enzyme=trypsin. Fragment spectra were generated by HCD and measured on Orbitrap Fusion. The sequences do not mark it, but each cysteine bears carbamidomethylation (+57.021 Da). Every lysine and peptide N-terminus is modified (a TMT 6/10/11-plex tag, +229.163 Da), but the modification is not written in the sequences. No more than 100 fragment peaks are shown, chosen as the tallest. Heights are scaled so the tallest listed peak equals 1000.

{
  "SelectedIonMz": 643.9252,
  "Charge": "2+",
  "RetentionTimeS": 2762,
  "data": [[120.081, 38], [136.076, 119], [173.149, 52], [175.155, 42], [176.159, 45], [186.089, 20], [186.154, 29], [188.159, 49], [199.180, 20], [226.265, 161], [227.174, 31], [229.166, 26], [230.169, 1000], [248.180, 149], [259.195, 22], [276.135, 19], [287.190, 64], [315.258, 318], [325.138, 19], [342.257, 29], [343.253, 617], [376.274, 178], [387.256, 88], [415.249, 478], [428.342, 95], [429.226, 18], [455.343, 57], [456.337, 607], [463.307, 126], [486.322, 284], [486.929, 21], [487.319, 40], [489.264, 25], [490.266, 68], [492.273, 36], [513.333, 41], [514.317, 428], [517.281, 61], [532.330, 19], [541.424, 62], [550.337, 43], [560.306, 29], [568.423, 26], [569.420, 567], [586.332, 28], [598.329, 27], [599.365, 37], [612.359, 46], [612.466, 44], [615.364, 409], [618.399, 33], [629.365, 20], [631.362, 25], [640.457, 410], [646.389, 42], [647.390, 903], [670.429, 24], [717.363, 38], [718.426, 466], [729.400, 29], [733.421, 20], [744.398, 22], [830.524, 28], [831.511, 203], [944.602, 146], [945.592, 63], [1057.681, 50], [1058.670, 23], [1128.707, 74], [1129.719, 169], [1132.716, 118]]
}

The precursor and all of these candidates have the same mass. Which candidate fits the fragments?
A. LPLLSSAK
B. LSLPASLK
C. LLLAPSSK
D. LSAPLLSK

C

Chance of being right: 0.99
Assignments: 199.180 [internal LL-CO], 227.174 [internal LL], 230.169 [cleaved tag], 315.258 [a1], 343.253 [b1], 376.274 [y1], 428.342 [a2], 456.337 [b2], 463.307 [y2], 532.330 [y3-H2O], 541.424 [a3], 550.337 [y3], 569.420 [b3], 612.466 [a4], 640.457 [b4], 647.390 [y4], 718.426 [y5], 831.511 [y6], 944.602 [y7]